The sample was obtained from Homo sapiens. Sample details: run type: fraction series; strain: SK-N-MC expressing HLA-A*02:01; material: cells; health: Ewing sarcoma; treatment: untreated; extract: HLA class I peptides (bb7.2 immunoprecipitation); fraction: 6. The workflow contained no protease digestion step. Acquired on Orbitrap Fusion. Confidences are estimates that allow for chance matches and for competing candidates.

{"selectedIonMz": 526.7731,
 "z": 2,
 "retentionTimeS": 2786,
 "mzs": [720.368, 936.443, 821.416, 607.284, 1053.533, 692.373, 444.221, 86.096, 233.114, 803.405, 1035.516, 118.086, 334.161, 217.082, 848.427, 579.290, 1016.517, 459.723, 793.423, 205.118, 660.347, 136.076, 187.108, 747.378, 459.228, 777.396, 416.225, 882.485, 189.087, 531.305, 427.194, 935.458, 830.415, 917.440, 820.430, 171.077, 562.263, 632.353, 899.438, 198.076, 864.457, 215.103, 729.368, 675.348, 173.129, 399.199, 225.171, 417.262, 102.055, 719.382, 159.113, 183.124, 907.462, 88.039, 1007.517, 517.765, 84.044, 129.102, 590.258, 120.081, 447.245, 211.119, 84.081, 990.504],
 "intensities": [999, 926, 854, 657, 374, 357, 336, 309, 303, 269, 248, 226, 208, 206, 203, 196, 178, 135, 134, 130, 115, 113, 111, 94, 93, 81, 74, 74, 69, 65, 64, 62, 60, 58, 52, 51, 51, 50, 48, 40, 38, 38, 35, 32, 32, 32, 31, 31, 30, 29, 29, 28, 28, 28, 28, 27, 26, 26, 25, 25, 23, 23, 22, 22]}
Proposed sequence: RIFNESTSV
ID confidence: firm
Other candidates: none
Intensity explained: 21%
Backbone bonds with an ion: 6 of 8
Species: Homo sapiens
Measured neutral mass: 1051.532 Da
Stretches of unproven order: R1-F3
Interpreted peaks: [(86.10, "imm(L/I)"), (118.09, "y1"), (848.43, "b7"), (459.72, "b8-NH3++"), (205.12, "y2"), (660.35, "b5"), (187.11, "y2-H2O"), (747.38, "b6"), (459.23, "b8-H2O++"), (531.31, "b4"), (935.46, "b8"), (830.42, "b7-H2O"), (917.44, "b8-H2O"), (820.43, "a7"), (632.35, "a5"), (729.37, "b6-H2O"), (417.26, "b3"), (102.06, "imm(E)"), (719.38, "a6"), (907.46, "a8"), (517.77, "prec-H2O++"), (84.04, "imm(E-H2O)"), (120.08, "imm(F)")]